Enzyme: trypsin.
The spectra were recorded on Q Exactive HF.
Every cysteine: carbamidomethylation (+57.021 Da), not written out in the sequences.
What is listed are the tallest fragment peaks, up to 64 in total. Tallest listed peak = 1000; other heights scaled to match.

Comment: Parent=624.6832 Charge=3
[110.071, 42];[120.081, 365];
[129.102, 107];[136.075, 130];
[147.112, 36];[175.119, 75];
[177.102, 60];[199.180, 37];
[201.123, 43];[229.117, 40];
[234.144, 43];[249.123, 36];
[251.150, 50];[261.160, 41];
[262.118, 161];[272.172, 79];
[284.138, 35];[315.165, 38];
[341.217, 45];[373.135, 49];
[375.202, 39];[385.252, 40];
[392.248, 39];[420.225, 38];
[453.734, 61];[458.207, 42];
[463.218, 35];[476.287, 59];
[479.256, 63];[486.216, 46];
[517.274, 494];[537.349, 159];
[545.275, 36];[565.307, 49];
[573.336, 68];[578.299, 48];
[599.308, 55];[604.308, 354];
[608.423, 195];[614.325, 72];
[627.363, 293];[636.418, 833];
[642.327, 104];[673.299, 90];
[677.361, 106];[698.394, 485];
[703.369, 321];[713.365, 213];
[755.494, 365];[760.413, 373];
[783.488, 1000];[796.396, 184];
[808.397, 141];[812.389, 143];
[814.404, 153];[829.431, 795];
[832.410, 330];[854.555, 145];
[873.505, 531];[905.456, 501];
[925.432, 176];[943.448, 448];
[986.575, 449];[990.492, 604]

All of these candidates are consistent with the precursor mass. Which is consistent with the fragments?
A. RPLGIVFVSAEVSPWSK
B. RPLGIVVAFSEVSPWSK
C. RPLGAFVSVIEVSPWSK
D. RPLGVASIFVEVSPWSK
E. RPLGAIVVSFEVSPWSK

A

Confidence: confident, 99%
What each peak is:
147.112: y1+
234.144: y2+
420.225: y3+
517.274: y4+
604.308: y5+
703.369: y6+
832.410: y7+
990.492: y9+
545.275: y10++
537.349: b5+
636.418: b6+
783.488: b7+
392.248: b7++
129.102: y1-H2O+
814.404: y7-H2O+
175.119: b3-H2O++
476.287: b9-H2O++
608.423: a6+
755.494: a7+
201.123: int EV-CO
229.117: int EV
284.138: int PW
120.081: Imm-F